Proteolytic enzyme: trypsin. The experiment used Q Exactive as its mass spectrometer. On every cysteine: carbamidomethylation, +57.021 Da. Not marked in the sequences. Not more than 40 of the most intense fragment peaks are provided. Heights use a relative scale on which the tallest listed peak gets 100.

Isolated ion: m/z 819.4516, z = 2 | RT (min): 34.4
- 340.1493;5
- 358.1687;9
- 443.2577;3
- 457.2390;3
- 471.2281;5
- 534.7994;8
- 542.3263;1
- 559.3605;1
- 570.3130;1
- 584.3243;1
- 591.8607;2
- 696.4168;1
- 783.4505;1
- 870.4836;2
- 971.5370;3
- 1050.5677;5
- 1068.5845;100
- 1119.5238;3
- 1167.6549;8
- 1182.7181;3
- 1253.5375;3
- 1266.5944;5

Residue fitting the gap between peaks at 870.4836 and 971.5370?
The gap comes to 101.0534. The residue that fits is threonine (T), residue mass 101.0477.

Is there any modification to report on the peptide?
Negative.

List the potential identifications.
1. ELDLVPTSSHLSLAR, 99%

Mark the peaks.
b3-H2O = 340.1493; y10^2 = 534.7994; y5-NH3 = 542.3263; y5 = 559.3605; b5 = 570.3130; y11^2 = 584.3243; y6 = 696.4168; y7 = 783.4505; y8 = 870.4836; y9 = 971.5370; y10-H2O = 1050.5677; y10 = 1068.5845; y11 = 1167.6549

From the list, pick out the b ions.
b5.

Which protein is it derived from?
Ferritin-4, chloroplastic (FER4, Q9S756), residues 76 to 90 (not unique: other genes encoding it, 2).